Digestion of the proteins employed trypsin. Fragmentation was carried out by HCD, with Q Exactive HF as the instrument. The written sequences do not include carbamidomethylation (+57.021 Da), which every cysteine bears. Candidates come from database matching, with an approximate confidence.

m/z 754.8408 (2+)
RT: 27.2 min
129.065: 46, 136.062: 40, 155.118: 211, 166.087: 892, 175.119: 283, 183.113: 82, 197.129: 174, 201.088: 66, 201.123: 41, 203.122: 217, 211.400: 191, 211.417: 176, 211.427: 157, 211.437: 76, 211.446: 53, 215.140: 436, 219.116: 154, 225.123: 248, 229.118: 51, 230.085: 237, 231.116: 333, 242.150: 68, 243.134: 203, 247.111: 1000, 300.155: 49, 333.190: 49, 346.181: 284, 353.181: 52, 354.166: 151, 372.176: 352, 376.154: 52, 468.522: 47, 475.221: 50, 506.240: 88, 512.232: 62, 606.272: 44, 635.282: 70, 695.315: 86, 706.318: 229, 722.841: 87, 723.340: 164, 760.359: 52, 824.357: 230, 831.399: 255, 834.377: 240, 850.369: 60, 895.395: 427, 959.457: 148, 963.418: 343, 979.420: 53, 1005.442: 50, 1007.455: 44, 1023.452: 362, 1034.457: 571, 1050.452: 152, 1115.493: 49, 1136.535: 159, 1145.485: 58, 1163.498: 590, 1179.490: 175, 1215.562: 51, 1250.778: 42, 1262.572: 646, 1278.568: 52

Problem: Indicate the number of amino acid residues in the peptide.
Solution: A total of 13 residues.

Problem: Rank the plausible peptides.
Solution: VM[Oxidation]VEAEQAEMAER [0.99]

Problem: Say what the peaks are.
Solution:
175.12,y1
506.24,y4
635.28,y5
706.32,y6
834.38,y7
963.42,y8
1034.46,y9
1163.50,y10
1262.57,y11
247.11,b2
346.18,b3
475.22,b4
1145.49,y10-18
183.11,b2-64
219.12,a2
722.84,p-64(2+)
300.16,int(VEA)
376.15,int(M[Oxidation]VE)

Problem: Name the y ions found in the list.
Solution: y1, y4, y5, y6, y7, y8, y9, y10 and y11.

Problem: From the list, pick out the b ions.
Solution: b2, b3 and b4.

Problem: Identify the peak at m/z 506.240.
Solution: m/z 506.240 is y4: the last 4 residues (MAER), charge 1+.

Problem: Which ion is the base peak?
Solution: The peak at m/z 247.111 belongs to b2, i.e. the first 2 residues (VM), charge 1+.